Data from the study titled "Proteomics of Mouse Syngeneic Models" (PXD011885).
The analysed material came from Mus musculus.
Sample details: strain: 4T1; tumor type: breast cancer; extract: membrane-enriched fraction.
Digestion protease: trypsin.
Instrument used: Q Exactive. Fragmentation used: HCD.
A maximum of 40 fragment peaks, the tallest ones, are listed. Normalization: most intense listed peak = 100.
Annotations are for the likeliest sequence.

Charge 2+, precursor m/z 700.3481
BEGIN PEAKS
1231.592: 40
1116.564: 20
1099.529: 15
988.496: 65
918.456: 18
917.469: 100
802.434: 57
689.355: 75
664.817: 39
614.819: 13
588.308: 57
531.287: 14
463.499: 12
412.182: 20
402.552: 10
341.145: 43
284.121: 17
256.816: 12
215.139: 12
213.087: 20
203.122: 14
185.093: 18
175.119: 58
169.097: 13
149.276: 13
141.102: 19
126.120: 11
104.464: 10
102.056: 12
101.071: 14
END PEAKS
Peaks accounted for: y1 +R = 175.119, y5 = 531.287, y6 +G = 588.308, y7 +T = 689.355, y8 +L = 802.434, y9 +D = 917.469, y10 +A = 988.496, y11 +Q = 1116.564, y12 +D = 1231.592, y13++ +P = 664.817, b2 +AP = 169.097, b3 +D = 284.121, b4 +Q = 412.182, y11-NH3 = 1099.529, a2 = 141.102, internal PD-CO = 185.093, internal PD = 213.087, internal LT = 215.139, internal PDQ = 341.145, Imm-Q = 101.071
Assignment: APDQADLTGGALDR (near certain)
Chemical formula: C57H94N18O23
Calculated monoisotopic mass: 1398.6739 Da
Error: +5.5 ppm
Backbone bonds with an ion: 10 of 13
Protein's organism: Mus musculus
Measured neutral mass: 1398.682 Da
Order not shown by the fragments: G10-D13